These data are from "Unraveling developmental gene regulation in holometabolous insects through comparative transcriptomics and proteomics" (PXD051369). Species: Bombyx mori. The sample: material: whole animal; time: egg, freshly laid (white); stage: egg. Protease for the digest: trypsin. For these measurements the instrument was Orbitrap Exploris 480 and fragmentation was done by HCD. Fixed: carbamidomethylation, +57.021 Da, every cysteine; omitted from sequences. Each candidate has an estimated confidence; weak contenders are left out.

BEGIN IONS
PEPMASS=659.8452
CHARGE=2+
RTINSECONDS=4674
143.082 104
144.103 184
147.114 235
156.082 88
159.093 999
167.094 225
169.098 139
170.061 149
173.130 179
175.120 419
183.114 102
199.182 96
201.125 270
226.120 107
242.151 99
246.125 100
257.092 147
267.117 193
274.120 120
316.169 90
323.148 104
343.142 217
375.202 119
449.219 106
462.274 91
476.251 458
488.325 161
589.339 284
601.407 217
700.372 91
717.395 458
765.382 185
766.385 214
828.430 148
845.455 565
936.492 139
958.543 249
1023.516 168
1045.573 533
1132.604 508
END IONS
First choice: WSSLQQLTAER
How sure: high
Elemental formula: C57H91N17O19; Calculated mass: 1317.6677 Da; Precursor mass error: +6.2 ppm; Share of listed intensity explained: 65%; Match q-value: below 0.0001; Neutral mass: 1317.676 Da; Residues the ladder does not order: A9-E10
Fragment assignments: immonium W = 159.09, y7 = 845.46, y9 = 1045.57, y10 = 1132.60, y6 = 717.40, y4 = 476.25, y1 = 175.12, y5 = 589.34, int SL = 201.13, y8 = 958.54, b3-H2O = 343.14, int SL-CO = 173.13, y7-NH3 = 828.43, b2 = 274.12, y3 = 375.20, int SL-H2O = 183.11, a2 = 246.13, int LQ = 242.15, y6-NH3 = 700.37